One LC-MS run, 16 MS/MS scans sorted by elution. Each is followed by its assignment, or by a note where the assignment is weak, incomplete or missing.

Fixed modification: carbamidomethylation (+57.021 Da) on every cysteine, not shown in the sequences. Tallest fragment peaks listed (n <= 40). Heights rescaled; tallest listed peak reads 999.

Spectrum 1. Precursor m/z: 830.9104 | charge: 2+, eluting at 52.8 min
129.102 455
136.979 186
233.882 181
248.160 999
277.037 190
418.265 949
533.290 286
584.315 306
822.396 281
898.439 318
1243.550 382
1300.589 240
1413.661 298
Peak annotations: nothing assigned
Potential peptides: no confident match

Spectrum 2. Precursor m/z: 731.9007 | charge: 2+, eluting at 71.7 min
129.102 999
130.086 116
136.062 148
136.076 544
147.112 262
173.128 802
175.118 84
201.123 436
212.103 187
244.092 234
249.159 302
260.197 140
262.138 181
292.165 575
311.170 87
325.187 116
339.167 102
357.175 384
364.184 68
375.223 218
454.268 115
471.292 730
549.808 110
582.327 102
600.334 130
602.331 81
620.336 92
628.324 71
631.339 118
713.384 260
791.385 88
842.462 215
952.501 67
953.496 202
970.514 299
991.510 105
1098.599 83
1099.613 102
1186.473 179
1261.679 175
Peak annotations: {"147.112": "y1", "260.197": "y2", "471.292": "y4", "600.334": "y5", "842.462": "y7", "970.514": "y8", "1098.599": "y9", "549.808": "y9^2+", "1261.679": "y10", "631.339": "y10^2+", "201.123": "b2", "364.184": "b3", "620.336": "b5", "991.510": "b8", "129.102": "y1-H2O", "130.086": "y1-NH3", "454.268": "y4-NH3", "582.327": "y5-H2O", "952.501": "y8-H2O", "953.496": "y8-NH3", "602.331": "b5-H2O", "173.128": "a2", "212.103": "internal-PN", "292.165": "internal-YK", "325.187": "internal-PNL", "136.076": "Imm-Y"}
Potential peptides:
  TVYKQEIEPNLK with an M+1 precursor 0.99
Explained intensity: 74%
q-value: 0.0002

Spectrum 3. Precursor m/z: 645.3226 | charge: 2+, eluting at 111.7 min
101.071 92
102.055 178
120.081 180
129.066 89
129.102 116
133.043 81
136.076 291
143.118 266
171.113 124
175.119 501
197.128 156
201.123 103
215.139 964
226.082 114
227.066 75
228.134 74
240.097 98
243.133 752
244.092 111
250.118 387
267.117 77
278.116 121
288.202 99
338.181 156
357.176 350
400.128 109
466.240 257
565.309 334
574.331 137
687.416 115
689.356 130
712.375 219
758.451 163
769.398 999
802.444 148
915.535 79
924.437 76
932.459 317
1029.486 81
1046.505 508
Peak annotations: {"175.119": "y1", "338.181": "y2", "466.240": "y3", "565.309": "y4", "712.375": "y5", "769.398": "y6", "932.459": "y7", "1046.505": "y8", "243.133": "b2", "357.176": "b3", "1029.486": "y8-NH3", "215.139": "a2", "226.082": "internal-EN-H2O", "228.134": "internal-VQ", "244.092": "internal-EN", "250.118": "internal-NY-CO", "278.116": "internal-NY", "101.071": "Imm-Q", "102.055": "Imm-E", "120.081": "Imm-F", "136.076": "Imm-Y"}
Potential peptides:
  LENYGFVQYR with an M+1 precursor 0.99
Explained intensity: 76%
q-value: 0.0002

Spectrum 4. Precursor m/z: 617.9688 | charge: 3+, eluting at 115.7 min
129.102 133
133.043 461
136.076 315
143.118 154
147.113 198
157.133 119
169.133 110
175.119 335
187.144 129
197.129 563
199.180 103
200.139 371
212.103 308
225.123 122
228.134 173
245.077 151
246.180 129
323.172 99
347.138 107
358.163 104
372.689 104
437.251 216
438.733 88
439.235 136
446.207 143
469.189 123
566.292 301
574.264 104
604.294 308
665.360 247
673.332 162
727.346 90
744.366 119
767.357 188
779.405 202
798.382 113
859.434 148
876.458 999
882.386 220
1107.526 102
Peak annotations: {"175.119": "y1", "437.251": "y3", "566.292": "y4", "665.360": "y5", "779.405": "y6", "876.458": "y7", "438.733": "y7^2+", "1107.526": "y9", "228.134": "b2", "446.207": "b4", "574.264": "b5", "673.332": "b6", "744.366": "b7", "859.434": "y7-NH3", "727.346": "b7-NH3", "798.382": "b8-NH3", "200.139": "a2", "212.103": "internal-PN", "347.138": "internal-AM(+15.99)Q", "133.043": "Imm-C(cam)", "136.076": "Imm-Y", "439.235": "y7^2+ 13C"}
Potential peptides:
  NIAM(+15.99)QVAACPNVEYVR with an M+1 precursor 0.99
Explained intensity: 63%
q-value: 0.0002

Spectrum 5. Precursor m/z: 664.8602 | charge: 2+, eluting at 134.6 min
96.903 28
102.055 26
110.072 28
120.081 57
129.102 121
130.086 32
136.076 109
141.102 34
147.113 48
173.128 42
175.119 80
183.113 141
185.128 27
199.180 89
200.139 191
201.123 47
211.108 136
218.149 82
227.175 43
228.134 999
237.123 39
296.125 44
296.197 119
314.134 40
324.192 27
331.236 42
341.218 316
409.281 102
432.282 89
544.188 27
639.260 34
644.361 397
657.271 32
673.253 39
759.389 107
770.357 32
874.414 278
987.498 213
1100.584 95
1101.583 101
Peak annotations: {"147.113": "y1", "218.149": "y2", "331.236": "y3", "432.282": "y4", "644.361": "y6", "759.389": "y7", "874.414": "y8", "987.498": "y9", "1100.584": "y10", "228.134": "b2", "341.218": "b3", "129.102": "y1-H2O", "130.086": "y1-NH3", "201.123": "y2-NH3", "211.108": "b2-NH3", "324.192": "b3-NH3", "200.139": "a2", "185.128": "internal-IA", "199.180": "internal-LL-CO", "227.175": "internal-LL", "296.125": "internal-PDT-H2O", "314.134": "internal-PDT", "1101.583": "y10 13C"}
Potential peptides:
  INLLDDPDTIAK with an M+1 precursor 0.99
Explained intensity: 79%
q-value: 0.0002

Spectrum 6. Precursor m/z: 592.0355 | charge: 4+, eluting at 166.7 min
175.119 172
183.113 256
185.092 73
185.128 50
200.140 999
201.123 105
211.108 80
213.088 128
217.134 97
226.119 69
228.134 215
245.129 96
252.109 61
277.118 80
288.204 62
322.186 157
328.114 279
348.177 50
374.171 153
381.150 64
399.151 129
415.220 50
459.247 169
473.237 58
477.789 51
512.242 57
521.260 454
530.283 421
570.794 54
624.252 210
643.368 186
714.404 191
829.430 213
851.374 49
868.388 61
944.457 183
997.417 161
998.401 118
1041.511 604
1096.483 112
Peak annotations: {"175.119": "y1", "322.186": "y2", "459.247": "y3", "530.283": "y4", "643.368": "y5", "714.404": "y6", "829.430": "y7", "415.220": "y7^2+", "228.134": "b2", "211.108": "b2-NH3", "200.140": "a2", "185.092": "internal-DP-CO", "185.128": "internal-AL", "213.088": "internal-DP", "217.134": "internal-PF-CO", "245.129": "internal-PF", "252.109": "internal-NH", "277.118": "internal-FE", "374.171": "internal-PFE", "473.237": "internal-PFEV"}
Potential peptides:
  NLGWNHDPFEVPEDALAHFR with an M+1 precursor 0.90
Explained intensity: 54%
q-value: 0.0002

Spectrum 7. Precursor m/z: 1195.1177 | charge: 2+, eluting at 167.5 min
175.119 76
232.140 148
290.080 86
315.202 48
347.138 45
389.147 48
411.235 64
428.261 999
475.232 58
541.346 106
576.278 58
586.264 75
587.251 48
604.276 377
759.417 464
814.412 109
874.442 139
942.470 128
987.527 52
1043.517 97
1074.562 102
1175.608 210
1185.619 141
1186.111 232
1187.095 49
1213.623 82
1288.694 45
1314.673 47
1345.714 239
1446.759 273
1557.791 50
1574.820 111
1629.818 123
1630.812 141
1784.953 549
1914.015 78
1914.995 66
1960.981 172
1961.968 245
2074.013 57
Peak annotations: {"175.119": "y1", "232.140": "y2", "1784.953": "y17", "2074.013": "y19", "315.202": "b3", "475.232": "b4", "604.276": "b5", "586.264": "b5-H2O", "587.251": "b5-NH3", "576.278": "a5", "347.138": "internal-SVC", "389.147": "internal-VCE"}
Potential peptides:
  KSVCEPMQTGITAIDAMIPIGR with an M+1 precursor 0.60
  other 0.40

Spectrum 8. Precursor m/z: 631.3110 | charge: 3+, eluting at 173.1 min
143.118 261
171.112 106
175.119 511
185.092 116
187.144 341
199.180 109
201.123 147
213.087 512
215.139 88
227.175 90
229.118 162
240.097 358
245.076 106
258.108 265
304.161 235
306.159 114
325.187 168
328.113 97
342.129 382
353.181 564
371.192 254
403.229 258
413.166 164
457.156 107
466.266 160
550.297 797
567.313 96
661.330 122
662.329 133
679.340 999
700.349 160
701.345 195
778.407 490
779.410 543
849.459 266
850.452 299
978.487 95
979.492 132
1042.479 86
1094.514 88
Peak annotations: {"175.119": "y1", "304.161": "y2", "403.229": "y3", "550.297": "y4", "679.340": "y5", "778.407": "y6", "978.487": "y8", "258.108": "b2", "371.192": "b3", "700.349": "b6", "661.330": "y5-H2O", "240.097": "b2-H2O", "353.181": "b3-H2O", "466.266": "b4-H2O", "567.313": "b5-H2O", "143.118": "internal-AV-CO", "171.112": "internal-AV", "185.092": "internal-DP-CO", "187.144": "internal-LT-CO", "199.180": "internal-LL-CO", "201.123": "internal-VE-CO", "213.087": "internal-DP", "215.139": "internal-LT", "227.175": "internal-LL", "229.118": "internal-VE", "245.076": "internal-DE", "328.113": "internal-DPD", "342.129": "internal-PDE", "413.166": "internal-PDEA", "457.156": "internal-DPDE", "662.329": "y5-H2O 13C", "779.410": "y6 13C", "979.492": "y8 13C"}
Potential peptides:
  EQLLTDPDEAVEFVER with an M+2 precursor 0.99
Explained intensity: 88%
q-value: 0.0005

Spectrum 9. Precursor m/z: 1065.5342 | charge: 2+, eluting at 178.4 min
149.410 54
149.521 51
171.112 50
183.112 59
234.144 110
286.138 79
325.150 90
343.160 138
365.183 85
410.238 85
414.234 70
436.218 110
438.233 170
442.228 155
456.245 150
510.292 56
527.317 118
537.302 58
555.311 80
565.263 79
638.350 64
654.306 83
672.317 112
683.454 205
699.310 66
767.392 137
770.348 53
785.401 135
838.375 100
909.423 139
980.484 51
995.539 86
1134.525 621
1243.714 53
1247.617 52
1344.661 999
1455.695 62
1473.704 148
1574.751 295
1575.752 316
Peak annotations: {"234.144": "y2", "365.183": "y3", "436.218": "y4", "565.263": "y5", "838.375": "y7", "1134.525": "y10", "1247.617": "y11", "1344.661": "y12", "1473.704": "y13", "1574.751": "y14", "171.112": "b2", "456.245": "b5", "555.311": "b6", "785.401": "b8", "995.539": "b10", "1455.695": "y13-H2O", "438.233": "b5-H2O", "537.302": "b6-H2O", "638.350": "b7-H2O", "767.392": "b8-H2O", "527.317": "a6", "286.138": "internal-IGD", "343.160": "internal-GIGD", "410.238": "internal-LPQA", "699.310": "internal-PQACLE", "1575.752": "y14 13C"}
Potential peptides:
  LGIGDVTEPLPQACLEAMSK with an M+1 precursor 0.99
Explained intensity: 78%
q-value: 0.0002

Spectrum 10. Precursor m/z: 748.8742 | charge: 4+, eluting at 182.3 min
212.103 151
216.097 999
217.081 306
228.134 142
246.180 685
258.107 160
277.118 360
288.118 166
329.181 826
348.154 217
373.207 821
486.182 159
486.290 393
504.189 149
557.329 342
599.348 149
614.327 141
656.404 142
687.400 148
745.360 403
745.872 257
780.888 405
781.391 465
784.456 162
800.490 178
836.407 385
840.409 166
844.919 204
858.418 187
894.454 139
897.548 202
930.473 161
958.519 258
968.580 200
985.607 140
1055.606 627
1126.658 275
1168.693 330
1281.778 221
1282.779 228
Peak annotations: {"246.180": "y2", "557.329": "y5", "958.519": "y9", "780.888": "y15^2+", "844.919": "y16^2+", "894.454": "y17^2+", "217.081": "b2", "504.189": "b5", "858.418": "b9", "836.407": "y16-NH3^2+", "486.182": "b5-H2O", "840.409": "b9-H2O", "288.118": "internal-SGE(+14.02)", "348.154": "internal-FEA", "781.391": "y15^2+ 13C"}
Potential peptides:
  SESGE(+14.02)IAGIFEAVQASDTDLGSKEPVDVK 0.35
  other 0.65

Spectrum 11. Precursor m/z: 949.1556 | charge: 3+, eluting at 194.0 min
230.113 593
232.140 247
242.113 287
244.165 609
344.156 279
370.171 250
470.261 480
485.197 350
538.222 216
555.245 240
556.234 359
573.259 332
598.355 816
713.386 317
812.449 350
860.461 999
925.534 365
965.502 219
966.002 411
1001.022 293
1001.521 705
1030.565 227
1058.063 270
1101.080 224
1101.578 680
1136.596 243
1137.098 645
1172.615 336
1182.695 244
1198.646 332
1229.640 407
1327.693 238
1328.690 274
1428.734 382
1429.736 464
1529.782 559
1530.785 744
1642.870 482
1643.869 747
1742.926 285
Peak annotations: {"244.165": "y2", "470.261": "y4", "598.355": "y5", "713.386": "y6", "812.449": "y7", "925.534": "y8", "1198.646": "y10", "1327.693": "y11", "1428.734": "y12", "1529.782": "y13", "1642.870": "y14", "965.502": "y17^2+", "1001.022": "y18^2+", "1101.080": "y20^2+", "1136.596": "y21^2+", "573.259": "b6", "242.113": "b3-H2O", "370.171": "b4-H2O", "485.197": "b5-NH3", "556.234": "b6-NH3", "230.113": "internal-TQ", "344.156": "internal-TQN", "966.002": "y17^2+ 13C", "1001.521": "y18^2+ 13C", "1101.578": "y20^2+ 13C", "1137.098": "y21^2+ 13C", "1328.690": "y11 13C", "1429.736": "y12 13C", "1530.785": "y13 13C", "1643.869": "y14 13C"}
Potential peptides:
  SATQNAASIAGMVLTTECIIVDKPEPK with an M+1 precursor 0.99
Explained intensity: 79%
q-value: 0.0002

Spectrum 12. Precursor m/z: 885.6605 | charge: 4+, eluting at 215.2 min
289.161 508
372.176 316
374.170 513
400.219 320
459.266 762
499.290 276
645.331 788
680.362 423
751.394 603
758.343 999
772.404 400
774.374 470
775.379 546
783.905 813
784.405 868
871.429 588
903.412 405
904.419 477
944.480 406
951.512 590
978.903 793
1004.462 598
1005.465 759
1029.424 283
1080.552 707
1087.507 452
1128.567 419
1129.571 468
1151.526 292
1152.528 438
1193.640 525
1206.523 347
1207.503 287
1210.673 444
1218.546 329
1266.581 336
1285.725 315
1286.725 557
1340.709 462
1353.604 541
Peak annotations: {"758.343": "y6", "871.429": "y7", "1087.507": "y9", "1218.546": "y10", "978.903": "y17^2+", "1029.424": "y18^2+", "1206.523": "y22^2+", "772.404": "b7", "1128.567": "b11", "1152.528": "b23-H2O^2+", "400.219": "internal-KEAA", "1129.571": "b11 13C"}
Potential peptides:
  MKEAALQIAGDPSGITPGDCSSLMSEIGTYFDR, carrying a sodium ion in place of a proton (+21.982 Da) at an undetermined site 0.40
  other 0.60

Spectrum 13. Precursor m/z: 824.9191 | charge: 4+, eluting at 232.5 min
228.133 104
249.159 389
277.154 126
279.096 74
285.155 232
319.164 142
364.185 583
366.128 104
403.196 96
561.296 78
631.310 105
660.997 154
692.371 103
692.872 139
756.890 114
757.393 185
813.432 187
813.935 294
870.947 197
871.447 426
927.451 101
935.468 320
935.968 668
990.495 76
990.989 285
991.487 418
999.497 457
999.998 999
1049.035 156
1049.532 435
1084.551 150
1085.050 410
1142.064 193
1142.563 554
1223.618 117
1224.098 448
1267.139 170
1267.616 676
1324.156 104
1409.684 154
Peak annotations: {"692.371": "y11^2+", "756.890": "y12^2+", "813.432": "y13^2+", "870.947": "y14^2+", "935.468": "y15^2+", "999.497": "y16^2+", "1049.035": "y17^2+", "1084.551": "y18^2+", "1142.064": "y19^2+", "364.185": "b3", "990.495": "y16-H2O^2+", "990.989": "y16-NH3^2+", "631.310": "b6-NH3", "285.155": "internal-IGN", "366.128": "internal-SYD", "692.872": "y11^2+ 13C", "757.393": "y12^2+ 13C", "813.935": "y13^2+ 13C", "871.447": "y14^2+ 13C", "935.968": "y15^2+ 13C", "991.487": "y16-NH3^2+ 13C", "999.998": "y16^2+ 13C", "1049.532": "y17^2+ 13C", "1085.050": "y18^2+ 13C", "1142.563": "y19^2+ 13C"}
Potential peptides:
  SIYIGNLSYDAVQEDLEEVFREYGTVKR with an M+3 precursor 0.80
  SIYIGN(+0.98)LSYDAVQEDLEEVFREYGTVKR with an M+2 precursor 0.10
  other 0.10

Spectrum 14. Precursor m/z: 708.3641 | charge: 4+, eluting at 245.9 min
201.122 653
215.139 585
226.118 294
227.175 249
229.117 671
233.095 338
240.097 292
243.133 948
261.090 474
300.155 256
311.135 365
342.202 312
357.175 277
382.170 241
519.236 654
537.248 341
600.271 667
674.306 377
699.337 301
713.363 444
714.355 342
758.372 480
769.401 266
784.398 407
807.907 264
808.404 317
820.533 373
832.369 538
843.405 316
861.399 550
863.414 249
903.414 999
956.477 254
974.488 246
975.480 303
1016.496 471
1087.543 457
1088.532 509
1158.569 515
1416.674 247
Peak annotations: {"537.248": "y4", "674.306": "y5", "832.369": "y7", "903.414": "y8", "1016.496": "y9", "1158.569": "y11", "261.090": "b2", "861.399": "b8", "974.488": "b9", "519.236": "y4-H2O", "699.337": "y13-H2O^2+", "863.414": "y16-NH3^2+", "956.477": "b9-H2O", "233.095": "a2", "201.122": "internal-EV-CO", "215.139": "internal-TL", "227.175": "internal-II", "229.117": "internal-EV", "243.133": "internal-LE", "300.155": "internal-GLE", "342.202": "internal-IEV", "357.175": "internal-VEQ"}
Potential peptides:
  MESTLGLEIIEVVEQAAIASAHWM(+15.99)GK with an M+1 precursor 0.55
  MESTLGLEIIEVVEQ(+0.98)AAIASAHWM(+15.99)GK 0.30

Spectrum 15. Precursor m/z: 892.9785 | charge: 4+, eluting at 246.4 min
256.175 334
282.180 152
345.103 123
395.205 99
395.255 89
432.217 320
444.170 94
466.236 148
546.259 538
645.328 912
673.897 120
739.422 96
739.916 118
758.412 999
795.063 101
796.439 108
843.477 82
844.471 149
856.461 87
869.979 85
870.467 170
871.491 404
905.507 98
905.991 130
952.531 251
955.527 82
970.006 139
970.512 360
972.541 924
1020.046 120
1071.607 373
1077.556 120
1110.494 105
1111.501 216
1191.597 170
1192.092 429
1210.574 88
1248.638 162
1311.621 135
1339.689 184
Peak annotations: {"432.217": "y4", "546.259": "y5", "645.328": "y6", "758.412": "y7", "871.491": "y8", "972.541": "y9", "1071.607": "y10", "256.175": "b2", "952.531": "b8", "673.897": "b12^2+", "739.422": "b13^2+", "796.439": "b15^2+", "869.979": "b16^2+", "970.006": "b18^2+", "1191.597": "b22^2+", "1339.689": "b25-NH3^2+", "282.180": "internal-PIA", "345.103": "internal-DND", "444.170": "internal-VDND", "970.512": "b18^2+ 13C", "1192.092": "b22^2+ 13C"}
Potential peptides:
  VRPGKEWVPIALMGGFAEVDNDLVTILVNGAER with an M+3 precursor 0.80
  VRPGKEWVPIALMGGFAEVDN(+0.98)DLVTILVNGAER with an M+2 precursor 0.20

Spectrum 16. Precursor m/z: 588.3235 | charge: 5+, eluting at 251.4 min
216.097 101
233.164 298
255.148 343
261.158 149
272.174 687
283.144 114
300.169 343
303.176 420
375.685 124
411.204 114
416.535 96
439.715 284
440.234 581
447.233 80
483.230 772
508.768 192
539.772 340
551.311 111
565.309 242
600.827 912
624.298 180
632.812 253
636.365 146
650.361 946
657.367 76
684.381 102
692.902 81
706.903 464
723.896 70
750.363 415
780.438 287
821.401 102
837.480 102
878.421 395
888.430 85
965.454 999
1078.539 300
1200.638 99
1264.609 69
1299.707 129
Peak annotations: {"303.176": "y3", "440.234": "y4", "750.363": "y6", "375.685": "y6^2+", "821.401": "y7", "411.204": "y7^2+", "878.421": "y8", "439.715": "y8^2+", "965.454": "y9", "483.230": "y9^2+", "1078.539": "y10", "539.772": "y10^2+", "1264.609": "y11", "632.812": "y11^2+", "684.381": "b6", "508.768": "b9^2+", "565.309": "b10^2+", "1200.638": "b11", "600.827": "b11^2+", "1299.707": "b12", "650.361": "b12^2+", "706.903": "b13^2+", "780.438": "b14^2+", "624.298": "y11-NH3^2+", "216.097": "internal-SGA", "233.164": "internal-IF-CO", "261.158": "internal-IF", "272.174": "internal-IW-CO", "300.169": "internal-IW"}
Potential peptides:
  KIFSAHFGQLAVIFIWLSGAYFHGAR with an M+1 precursor 0.99
Explained intensity: 89%
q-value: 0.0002

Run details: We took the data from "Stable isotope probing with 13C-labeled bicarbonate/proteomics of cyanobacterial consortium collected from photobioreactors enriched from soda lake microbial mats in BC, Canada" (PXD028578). Sample details: organism: cyanobacterial consortium (Candidatus Phormidium alkaliphilum with heterotrophic bacteria); material: cell pellet; treatment: 13C-bicarbonate (2% 13C); setting: stirred photobioreactor, 16:8 h light:dark. Proteins were subjected to digestion with trypsin. Run on Q Exactive, fragmented with HCD.